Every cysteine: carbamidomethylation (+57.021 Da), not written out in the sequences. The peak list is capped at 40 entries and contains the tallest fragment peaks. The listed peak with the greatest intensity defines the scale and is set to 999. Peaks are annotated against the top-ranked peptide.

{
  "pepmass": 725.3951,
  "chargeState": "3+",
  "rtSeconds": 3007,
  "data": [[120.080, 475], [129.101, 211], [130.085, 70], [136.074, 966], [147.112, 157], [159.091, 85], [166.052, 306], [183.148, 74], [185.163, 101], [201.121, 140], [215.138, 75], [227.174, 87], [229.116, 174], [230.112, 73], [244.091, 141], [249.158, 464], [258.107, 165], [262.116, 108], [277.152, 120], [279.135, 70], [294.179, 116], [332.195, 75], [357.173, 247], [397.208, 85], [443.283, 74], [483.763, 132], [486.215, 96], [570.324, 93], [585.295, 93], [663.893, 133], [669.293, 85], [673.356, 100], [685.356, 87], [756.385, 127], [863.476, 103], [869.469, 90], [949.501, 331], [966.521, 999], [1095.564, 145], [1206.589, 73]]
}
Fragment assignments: 147.112 y1+ +K, 663.893 y13++, 863.476 y17++, 949.501 y19++ +GN[Deamidated], 277.152 b2+ +YL, 129.101 y1-H2O+, 130.085 y1-NH3+, 201.121 y2-NH3+, 249.158 a2+, 227.174 int. IL, 244.091 int. GN[Deamidated]A, 357.173 int. LGN[Deamidated]A, 120.080 imm(F), 136.074 imm(Y)
Best candidate: YLGN[Deamidated]AVNDPVRPFTAILGGAK
Est. probability: 75%
Alternative assignments: YLGNAVNDPVRPFTAILGGAK as its M+1 isotope (5%)
The extra dalton could be deamidation or an isotope peak.

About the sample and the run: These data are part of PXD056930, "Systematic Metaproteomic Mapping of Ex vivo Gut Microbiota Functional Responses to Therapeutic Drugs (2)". Sample details: organism: human gut metagenome; material: feces (ex vivo cultured gut microbiota). Protein digestion was performed with trypsin. The mass spectrometer used was Orbitrap Exploris 480, with HCD as the fragmentation method.